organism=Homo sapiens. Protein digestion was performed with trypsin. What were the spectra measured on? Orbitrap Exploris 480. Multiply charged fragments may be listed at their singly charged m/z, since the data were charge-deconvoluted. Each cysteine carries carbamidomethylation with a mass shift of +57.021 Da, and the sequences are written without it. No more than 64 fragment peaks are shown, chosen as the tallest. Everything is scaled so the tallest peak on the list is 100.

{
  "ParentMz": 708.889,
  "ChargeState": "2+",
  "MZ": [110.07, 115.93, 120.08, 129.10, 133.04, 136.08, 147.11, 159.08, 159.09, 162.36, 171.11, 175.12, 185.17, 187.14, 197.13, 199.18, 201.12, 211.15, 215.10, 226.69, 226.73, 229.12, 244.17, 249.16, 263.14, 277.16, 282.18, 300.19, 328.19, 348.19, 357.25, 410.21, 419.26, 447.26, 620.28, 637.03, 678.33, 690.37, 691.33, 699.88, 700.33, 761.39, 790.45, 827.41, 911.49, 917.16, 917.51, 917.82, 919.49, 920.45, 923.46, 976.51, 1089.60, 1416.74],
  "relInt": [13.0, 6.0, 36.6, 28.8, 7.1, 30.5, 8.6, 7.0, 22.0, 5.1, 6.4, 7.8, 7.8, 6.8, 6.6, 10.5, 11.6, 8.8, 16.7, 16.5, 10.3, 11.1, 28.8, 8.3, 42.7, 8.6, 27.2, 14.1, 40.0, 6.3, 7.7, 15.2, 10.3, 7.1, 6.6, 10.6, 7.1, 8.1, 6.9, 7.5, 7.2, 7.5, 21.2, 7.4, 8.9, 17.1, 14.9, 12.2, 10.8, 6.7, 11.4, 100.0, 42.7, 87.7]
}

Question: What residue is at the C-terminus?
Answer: It is lysine (K).

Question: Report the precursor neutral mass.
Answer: The neutral mass is 1415.763 Da, from (m/z − 1.00728) × 2.

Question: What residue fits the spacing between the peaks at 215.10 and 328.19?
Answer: Difference 113.09, in line with leucine or isoleucine (L/I) (residue mass 113.08).

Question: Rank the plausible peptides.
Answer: VDLLGEFQSALPK
Chance of being right: 0.99

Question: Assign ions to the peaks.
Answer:
| m/z | ion |
|---|---|
| 120.08 | Imm-F |
| 129.10 | y1-H2O |
| 147.11 | y1 |
| 215.10 | b2 |
| 244.17 | y2 |
| 282.18 | int ALP |
| 300.19 | a3 |
| 328.19 | b3 |
| 357.25 | y3 |
| 699.88 | precursor-H2O++ |
| 790.45 | y7 |
| 919.49 | y8 |
| 976.51 | y9 |
| 1089.60 | y10 |

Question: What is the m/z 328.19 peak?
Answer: m/z 328.19 = b3; the first 3 residues (VDL), charge 1+.

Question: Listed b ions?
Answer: b2 and b3.

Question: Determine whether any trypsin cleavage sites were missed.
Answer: None present.